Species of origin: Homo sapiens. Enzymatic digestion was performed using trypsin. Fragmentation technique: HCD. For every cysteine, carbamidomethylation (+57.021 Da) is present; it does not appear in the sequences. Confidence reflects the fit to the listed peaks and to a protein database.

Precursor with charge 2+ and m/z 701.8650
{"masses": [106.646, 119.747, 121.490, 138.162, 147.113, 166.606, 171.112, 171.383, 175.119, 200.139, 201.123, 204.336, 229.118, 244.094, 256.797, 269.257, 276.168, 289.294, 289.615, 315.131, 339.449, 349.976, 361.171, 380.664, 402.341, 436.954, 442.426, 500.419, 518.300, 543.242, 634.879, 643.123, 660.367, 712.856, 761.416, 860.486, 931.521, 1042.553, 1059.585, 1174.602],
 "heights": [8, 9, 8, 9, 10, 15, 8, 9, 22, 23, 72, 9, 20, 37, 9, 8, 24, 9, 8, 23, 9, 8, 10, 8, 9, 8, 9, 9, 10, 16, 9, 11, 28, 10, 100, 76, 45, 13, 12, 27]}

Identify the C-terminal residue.
R, that is, arginine.

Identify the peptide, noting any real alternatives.
N(deam)IDQAVTAALETR [99%]

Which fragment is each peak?
| m/z | ion |
|---|---|
| 175.119 | y1 |
| 276.168 | y2 |
| 518.300 | y4 |
| 660.367 | y6 |
| 761.416 | y7 |
| 860.486 | y8 |
| 931.521 | y9 |
| 1059.585 | y10 |
| 1174.602 | y11 |
| 229.118 | b2 |
| 543.242 | b5 |
| 1042.553 | y10-NH3 |
| 201.123 | a2 |
| 171.112 | internal AV |
| 244.094 | internal DQ |
| 315.131 | internal DQA |

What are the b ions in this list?
b2 and b5.

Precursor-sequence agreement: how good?
The m/z should be 701.8623 in theory, so the error is +3.9 ppm.